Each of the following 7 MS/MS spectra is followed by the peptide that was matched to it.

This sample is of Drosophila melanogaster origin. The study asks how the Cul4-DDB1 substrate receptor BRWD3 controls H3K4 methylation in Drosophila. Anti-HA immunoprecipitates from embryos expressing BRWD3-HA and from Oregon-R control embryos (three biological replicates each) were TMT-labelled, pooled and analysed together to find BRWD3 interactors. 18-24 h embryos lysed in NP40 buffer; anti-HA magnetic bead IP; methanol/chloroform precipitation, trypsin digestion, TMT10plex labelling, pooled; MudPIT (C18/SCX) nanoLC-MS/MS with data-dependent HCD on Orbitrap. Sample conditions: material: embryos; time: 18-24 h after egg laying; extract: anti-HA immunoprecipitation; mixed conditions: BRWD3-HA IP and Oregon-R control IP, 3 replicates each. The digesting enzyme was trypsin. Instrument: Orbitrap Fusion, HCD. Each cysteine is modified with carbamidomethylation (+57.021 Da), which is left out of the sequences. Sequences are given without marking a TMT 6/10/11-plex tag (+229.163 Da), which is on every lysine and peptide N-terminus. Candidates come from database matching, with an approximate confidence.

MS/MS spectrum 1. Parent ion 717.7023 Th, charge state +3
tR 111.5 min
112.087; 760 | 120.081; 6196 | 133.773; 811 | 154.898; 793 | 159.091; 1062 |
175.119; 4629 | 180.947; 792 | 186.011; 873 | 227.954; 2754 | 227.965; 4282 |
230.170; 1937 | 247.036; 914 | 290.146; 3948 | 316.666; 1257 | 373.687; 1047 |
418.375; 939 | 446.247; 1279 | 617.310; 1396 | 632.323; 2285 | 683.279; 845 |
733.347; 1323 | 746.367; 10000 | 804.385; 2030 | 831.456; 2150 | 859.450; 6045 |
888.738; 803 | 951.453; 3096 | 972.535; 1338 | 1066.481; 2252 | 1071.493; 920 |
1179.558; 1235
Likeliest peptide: DTWNLLLDFATNIDDR (firm)
Chemical formula: C93[13C]4H148N23[15N]O31
Precursor mass error: +0.2 ppm
Cleavages seen: 11 of 15
Observed mass: 2150.085 Da
Peak annotations: 112.087 immonium R-17, 120.081 immonium F, 159.091 immonium W, 175.119 y1, 230.170 cleaved tag, 290.146 y2, 446.247 b2, 632.323 b3, 733.347 y6, 746.367 b4, 804.385 y7, 831.456 a5, 859.450 b5, 951.453 y8, 972.535 b6, 1066.481 y9, 1179.558 y10

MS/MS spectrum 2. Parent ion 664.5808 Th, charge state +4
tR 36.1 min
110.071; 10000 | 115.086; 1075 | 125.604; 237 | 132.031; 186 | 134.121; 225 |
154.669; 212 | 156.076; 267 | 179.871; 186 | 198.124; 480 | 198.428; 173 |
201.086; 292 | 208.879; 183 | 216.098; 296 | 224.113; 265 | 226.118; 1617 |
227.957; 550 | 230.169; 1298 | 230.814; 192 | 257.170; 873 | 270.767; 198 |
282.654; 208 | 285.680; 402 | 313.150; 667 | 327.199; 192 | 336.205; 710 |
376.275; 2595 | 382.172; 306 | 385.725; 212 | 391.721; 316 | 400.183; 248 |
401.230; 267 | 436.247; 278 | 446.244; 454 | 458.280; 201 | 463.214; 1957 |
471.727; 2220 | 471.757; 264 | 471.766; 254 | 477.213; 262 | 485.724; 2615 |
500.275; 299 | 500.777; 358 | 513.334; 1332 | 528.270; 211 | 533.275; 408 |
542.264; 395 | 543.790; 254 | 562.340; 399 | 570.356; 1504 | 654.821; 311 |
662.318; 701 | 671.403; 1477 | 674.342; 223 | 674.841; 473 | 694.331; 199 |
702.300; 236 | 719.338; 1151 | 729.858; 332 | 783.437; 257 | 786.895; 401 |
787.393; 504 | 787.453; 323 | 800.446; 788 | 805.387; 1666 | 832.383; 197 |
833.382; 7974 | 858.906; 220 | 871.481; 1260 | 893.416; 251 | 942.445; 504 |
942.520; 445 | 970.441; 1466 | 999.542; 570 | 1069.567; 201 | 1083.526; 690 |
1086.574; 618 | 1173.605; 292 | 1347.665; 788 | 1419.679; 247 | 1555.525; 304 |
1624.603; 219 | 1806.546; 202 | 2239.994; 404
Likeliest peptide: SESEGNHLPQSSSSGAAETGHK (firm)
Chemical formula: C103[13C]8H177N31[15N]2O42
Precursor mass error: +0.1 ppm
Cleavages seen: 18 of 21
Observed mass: 2654.294 Da
Peak annotations: 110.071 immonium H, 198.124 internal-PQ-28, 201.086 internal-AE, 216.098 internal-QS, 226.118 internal-PQ, 230.169 cleaved tag, 257.170 y2^2+, 285.680 y3^2+, 313.150 internal-PQS, 327.199 y4-18^2+, 336.205 y4^2+, 376.275 y1, 391.721 y5-18^2+, 400.183 internal-PQSS, 436.247 y6^2+, 446.244 b2, 471.766 y7^2+, 477.213 b7-17^2+, 485.724 b7^2+, 500.275 y8^2+, 500.777 y8^2+ 13C, 513.334 y2, 533.275 b3, 542.264 b8^2+, 543.790 y9^2+, 570.356 y3, 654.821 b10^2+, 662.318 b4, 671.403 y4, 674.342 y12^2+, 719.338 b5, 729.858 y13-17^2+, 786.895 y14^2+, 787.393 y14^2+ 13C, 800.446 y5, 805.387 a6, 833.382 b6, 871.481 y6, 942.445 a7, 942.520 y7, 970.441 b7, 999.542 y8, 1083.526 b8, 1086.574 y9, 1173.605 y10, 1347.665 y12

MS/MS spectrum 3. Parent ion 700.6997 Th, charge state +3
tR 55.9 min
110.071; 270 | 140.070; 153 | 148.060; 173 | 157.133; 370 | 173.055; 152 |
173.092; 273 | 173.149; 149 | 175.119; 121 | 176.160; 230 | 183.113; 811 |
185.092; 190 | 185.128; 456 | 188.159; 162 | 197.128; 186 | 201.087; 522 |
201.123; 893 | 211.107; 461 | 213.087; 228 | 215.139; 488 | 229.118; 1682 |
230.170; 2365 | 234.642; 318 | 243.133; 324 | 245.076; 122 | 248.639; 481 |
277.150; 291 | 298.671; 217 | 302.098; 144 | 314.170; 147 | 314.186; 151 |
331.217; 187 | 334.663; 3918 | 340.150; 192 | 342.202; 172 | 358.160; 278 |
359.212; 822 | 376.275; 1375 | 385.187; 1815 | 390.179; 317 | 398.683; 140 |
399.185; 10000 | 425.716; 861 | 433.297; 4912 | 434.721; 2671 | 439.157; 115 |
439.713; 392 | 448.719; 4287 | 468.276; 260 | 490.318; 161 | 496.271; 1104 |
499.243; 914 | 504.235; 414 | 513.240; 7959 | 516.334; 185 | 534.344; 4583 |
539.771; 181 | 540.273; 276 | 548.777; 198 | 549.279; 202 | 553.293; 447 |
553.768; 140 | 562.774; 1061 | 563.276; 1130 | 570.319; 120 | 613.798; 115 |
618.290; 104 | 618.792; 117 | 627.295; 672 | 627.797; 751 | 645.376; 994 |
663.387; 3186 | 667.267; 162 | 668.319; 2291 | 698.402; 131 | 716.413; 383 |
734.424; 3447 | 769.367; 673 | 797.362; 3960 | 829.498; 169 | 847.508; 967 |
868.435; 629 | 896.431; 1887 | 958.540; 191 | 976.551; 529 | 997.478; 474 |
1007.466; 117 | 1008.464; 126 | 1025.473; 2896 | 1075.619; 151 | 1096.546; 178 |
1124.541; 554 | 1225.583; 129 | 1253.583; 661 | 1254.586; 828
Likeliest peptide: EHGDEVEVELAETGK (firm)
Chemical formula: C84[13C]8H148N20[15N]2O33
Precursor mass error: -0.7 ppm
Cleavages seen: 14 of 14
Observed mass: 2099.077 Da
Peak annotations: 110.071 immonium H, 157.133 internal-LA-28, 173.055 internal-GD, 173.092 internal-AE-28, 185.128 internal-LA, 201.087 internal-AE, 201.123 internal-EV-28, 211.107 internal-EV-18, 215.139 internal-EL-28, 229.118 internal-EV, 230.170 cleaved tag, 243.133 internal-EL, 245.076 internal-DE, 248.639 b2^2+, 277.150 b3^2+, 302.098 internal-GDE, 314.170 internal-ELA, 331.217 a1, 334.663 b4^2+, 340.150 internal-EVE-18, 342.202 internal-VEL, 358.160 internal-EVE, 359.212 b1, 376.275 y1, 390.179 b5-18^2+, 399.185 b5^2+, 433.297 y2, 439.157 internal-HGDE, 439.713 b6-18^2+, 448.719 b6^2+, 468.276 a2, 496.271 b2, 504.235 b7-18^2+, 513.240 b7^2+, 516.334 y3-18, 534.344 y3, 553.293 b3, 553.768 b8-18^2+, 562.774 b8^2+, 563.276 b8^2+ 13C, 618.290 b9-18^2+, 618.792 b9-18^2+ 13C, 627.295 b9^2+, 627.797 b9^2+ 13C, 645.376 y4-18, 663.387 y4, 668.319 b4, 716.413 y5-18, 734.424 y5, 769.367 a5, 797.362 b5, 829.498 y6-18, 847.508 y6, 868.435 a6, 896.431 b6, 958.540 y7-18, 976.551 y7, 997.478 a7, 1007.466 b7-18, 1008.464 b7-18 13C, 1025.473 b7, 1075.619 y8, 1096.546 a8, 1124.541 b8, 1225.583 a9, 1253.583 b9, 1254.586 b9 13C

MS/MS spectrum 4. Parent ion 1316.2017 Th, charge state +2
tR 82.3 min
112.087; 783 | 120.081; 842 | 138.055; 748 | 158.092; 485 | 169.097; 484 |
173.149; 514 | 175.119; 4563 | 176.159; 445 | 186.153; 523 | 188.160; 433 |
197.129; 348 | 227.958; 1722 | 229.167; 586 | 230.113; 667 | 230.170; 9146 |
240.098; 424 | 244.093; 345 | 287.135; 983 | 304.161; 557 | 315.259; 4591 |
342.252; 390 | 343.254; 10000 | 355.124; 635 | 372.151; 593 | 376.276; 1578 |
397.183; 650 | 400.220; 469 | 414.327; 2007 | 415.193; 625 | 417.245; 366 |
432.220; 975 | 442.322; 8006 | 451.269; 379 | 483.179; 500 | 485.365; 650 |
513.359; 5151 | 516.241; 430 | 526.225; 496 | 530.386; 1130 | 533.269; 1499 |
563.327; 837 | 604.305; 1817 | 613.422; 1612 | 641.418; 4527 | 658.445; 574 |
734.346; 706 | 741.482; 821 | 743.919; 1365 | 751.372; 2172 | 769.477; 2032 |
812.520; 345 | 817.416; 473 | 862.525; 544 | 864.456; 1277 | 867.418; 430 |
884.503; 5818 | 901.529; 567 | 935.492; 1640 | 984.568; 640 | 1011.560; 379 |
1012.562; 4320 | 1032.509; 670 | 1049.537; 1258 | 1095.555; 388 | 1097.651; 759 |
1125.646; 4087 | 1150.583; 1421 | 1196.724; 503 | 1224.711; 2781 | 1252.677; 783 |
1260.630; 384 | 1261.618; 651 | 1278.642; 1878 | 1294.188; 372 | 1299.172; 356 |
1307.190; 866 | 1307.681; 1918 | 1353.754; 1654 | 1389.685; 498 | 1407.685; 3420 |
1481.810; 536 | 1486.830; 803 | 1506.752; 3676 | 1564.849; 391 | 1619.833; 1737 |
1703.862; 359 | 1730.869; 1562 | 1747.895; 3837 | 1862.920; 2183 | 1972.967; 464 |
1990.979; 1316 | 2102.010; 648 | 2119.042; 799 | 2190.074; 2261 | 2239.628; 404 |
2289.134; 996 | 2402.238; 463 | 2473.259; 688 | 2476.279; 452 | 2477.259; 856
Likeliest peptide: LVAQQDQLVEQTNALFATQER (firm)
Chemical formula: C111[13C]4H188N31[15N]O38
Precursor mass error: +0.8 ppm
Cleavages seen: 20 of 20
From protein: non-specific serine/threonine protein kinase (sti, M9PI41)
Position in protein: 1135-1155
Observed mass: 2630.389 Da
Peak annotations: 112.087 immonium R-17, 120.081 immonium F, 158.092 y1-17, 175.119 y1, 230.113 internal-QT, 230.170 cleaved tag, 244.093 internal-QD, 287.135 y2-17, 304.161 y2, 315.259 a1, 343.254 b1, 372.151 internal-QQD, 400.220 internal-TNAL, 414.327 a2, 415.193 y3-17, 432.220 y3, 442.322 b2, 485.365 a3, 513.359 b3, 516.241 y4-17, 533.269 y4, 604.305 y5, 613.422 a4, 641.418 b4, 734.346 y6-17, 741.482 a5, 751.372 y6, 769.477 b5, 864.456 y7, 884.503 b6, 935.492 y8, 984.568 a7, 1012.562 b7, 1032.509 y9-17, 1049.537 y9, 1097.651 a8, 1125.646 b8, 1150.583 y10, 1196.724 a9, 1224.711 b9, 1260.630 y11-18, 1261.618 y11-17, 1278.642 y11, 1307.190 prec-18^2+, 1307.681 prec-17^2+, 1353.754 b10, 1389.685 y12-18, 1407.685 y12, 1481.810 b11, 1506.752 y13, 1564.849 b12-18, 1619.833 y14, 1730.869 y15-17, 1747.895 y15, 1862.920 y16, 1972.967 y17-18, 1990.979 y17, 2102.010 y18-17, 2119.042 y18, 2190.074 y19, 2289.134 y20

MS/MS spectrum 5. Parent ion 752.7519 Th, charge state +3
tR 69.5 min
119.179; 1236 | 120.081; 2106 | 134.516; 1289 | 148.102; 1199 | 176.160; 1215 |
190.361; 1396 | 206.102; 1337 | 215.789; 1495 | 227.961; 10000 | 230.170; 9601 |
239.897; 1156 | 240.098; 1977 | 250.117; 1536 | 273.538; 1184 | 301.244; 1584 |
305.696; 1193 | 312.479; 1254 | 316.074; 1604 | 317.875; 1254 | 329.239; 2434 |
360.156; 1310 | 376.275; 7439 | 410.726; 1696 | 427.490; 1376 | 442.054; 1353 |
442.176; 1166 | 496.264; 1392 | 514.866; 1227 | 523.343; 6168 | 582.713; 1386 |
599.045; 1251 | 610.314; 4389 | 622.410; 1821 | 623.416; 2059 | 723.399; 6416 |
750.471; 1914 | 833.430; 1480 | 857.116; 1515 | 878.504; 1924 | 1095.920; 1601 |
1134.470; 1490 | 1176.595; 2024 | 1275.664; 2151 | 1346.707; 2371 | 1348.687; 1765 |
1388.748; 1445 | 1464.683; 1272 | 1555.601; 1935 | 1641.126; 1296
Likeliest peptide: HQDLPSTAEGLQQVFK (good)
Chemical formula: C95[13C]8H164N24[15N]2O30
Precursor mass error: +1.0 ppm
Cleavages seen: 7 of 15
From protein: Short stop, isoform H (shot, A1Z9J3)
Position in protein: 1170-1185
Observed mass: 2255.234 Da
Peak annotations: 120.081 immonium F, 230.170 cleaved tag, 376.275 y1, 410.726 b5^2+, 523.343 y2, 610.314 b3, 622.410 y3, 723.399 b4, 750.471 y4

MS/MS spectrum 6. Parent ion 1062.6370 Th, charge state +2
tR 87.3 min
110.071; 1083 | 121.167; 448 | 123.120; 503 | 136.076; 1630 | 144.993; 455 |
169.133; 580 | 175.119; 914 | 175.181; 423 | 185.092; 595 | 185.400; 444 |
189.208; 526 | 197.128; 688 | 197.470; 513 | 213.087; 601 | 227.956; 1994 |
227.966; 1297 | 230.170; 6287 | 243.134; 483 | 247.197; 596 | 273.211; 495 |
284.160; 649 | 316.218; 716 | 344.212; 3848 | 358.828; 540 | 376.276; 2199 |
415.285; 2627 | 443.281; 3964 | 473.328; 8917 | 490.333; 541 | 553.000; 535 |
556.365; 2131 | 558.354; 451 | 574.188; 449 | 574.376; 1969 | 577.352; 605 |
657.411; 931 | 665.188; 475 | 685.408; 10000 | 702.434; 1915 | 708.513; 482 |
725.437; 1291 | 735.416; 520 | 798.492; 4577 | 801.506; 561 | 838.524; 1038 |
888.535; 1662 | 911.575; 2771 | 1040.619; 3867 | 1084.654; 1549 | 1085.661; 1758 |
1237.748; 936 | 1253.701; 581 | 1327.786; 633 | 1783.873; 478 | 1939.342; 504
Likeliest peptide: NVLEILEPVSVQTPK (firm)
Chemical formula: C91[13C]8H168N20[15N]2O28
Precursor mass error: -0.6 ppm
Cleavages seen: 13 of 14
Observed mass: 2123.259 Da
Peak annotations: 169.133 internal-PV-28, 197.128 internal-PV, 230.170 cleaved tag, 243.134 internal-LE, 284.160 internal-PVS, 316.218 a1, 344.212 b1, 376.276 y1, 415.285 a2, 443.281 b2, 473.328 y2, 556.365 b3, 574.376 y3, 657.411 a4, 685.408 b4, 702.434 y4, 798.492 b5, 801.506 y5, 888.535 y6, 911.575 b6, 1040.619 b7, 1084.654 y8, 1085.661 y8 13C

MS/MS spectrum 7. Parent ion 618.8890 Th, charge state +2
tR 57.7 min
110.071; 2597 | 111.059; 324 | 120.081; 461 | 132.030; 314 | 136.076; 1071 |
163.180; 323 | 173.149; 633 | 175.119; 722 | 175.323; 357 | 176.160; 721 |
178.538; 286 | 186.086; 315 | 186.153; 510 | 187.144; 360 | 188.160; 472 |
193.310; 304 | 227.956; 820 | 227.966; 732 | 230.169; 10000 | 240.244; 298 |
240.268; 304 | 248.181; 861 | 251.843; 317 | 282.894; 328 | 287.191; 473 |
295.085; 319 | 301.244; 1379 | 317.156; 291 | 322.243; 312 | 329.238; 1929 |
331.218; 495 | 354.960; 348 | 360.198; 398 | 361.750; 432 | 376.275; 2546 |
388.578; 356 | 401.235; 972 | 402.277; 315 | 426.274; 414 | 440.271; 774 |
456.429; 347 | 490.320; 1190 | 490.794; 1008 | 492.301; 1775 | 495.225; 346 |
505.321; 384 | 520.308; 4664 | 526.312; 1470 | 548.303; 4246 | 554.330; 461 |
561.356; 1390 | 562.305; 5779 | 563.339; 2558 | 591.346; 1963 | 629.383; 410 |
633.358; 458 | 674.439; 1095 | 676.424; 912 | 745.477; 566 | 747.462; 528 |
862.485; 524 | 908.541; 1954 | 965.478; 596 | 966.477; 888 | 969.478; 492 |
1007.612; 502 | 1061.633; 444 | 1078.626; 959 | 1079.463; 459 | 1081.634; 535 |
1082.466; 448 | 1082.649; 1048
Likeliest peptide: VYALANK (firm)
Chemical formula: C52[13C]8H99N11[15N]2O14
Precursor mass error: -0.7 ppm
Cleavages seen: 6 of 6
From protein: Sodium chloride cotransporter 69, isoform E (Ncc69, M9PI37)
Position in protein: 1049-1055
Observed mass: 1235.763 Da
Peak annotations: 136.076 immonium Y, 230.169 cleaved tag, 301.244 a1, 329.238 b1, 376.275 y1, 490.320 y2, 492.301 b2, 561.356 y3, 563.339 b3, 674.439 y4, 676.424 b4, 745.477 y5, 747.462 b5, 908.541 y6